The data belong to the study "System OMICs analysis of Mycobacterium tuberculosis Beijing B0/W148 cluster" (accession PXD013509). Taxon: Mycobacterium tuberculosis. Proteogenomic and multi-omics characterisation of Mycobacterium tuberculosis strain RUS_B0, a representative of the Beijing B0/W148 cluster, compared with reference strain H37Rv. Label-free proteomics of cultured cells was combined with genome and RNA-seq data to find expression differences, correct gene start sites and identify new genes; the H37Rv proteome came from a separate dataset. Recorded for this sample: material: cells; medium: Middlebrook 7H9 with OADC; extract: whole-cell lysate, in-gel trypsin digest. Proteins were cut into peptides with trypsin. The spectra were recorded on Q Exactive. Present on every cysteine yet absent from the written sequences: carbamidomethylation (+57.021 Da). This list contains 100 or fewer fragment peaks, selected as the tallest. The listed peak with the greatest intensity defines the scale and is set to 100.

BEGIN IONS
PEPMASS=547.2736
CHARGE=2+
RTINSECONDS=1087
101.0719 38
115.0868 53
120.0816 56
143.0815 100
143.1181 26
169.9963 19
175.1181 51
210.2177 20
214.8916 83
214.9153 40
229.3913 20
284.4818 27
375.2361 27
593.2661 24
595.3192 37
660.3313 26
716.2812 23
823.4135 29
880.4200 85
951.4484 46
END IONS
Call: AAAGGGNGYSLR, 0.99
PTMs: none; Chemical formula: C45H72N16O16; Theoretical neutral mass: 1092.5312 Da; Precursor error: +1.3 ppm; Bonds covered: 6 of 11; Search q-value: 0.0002; Protein: MCE family protein (mce-1, A0A045JX82); Residues: 311-322; Protein's organism: Mycobacterium tuberculosis; Neutral mass: 1092.533 Da
Marked peaks:
115.0868,a2
143.0815,b2
175.1181,y1
375.2361,y3
595.3192,y5
823.4135,y8
880.4200,y9
951.4484,y10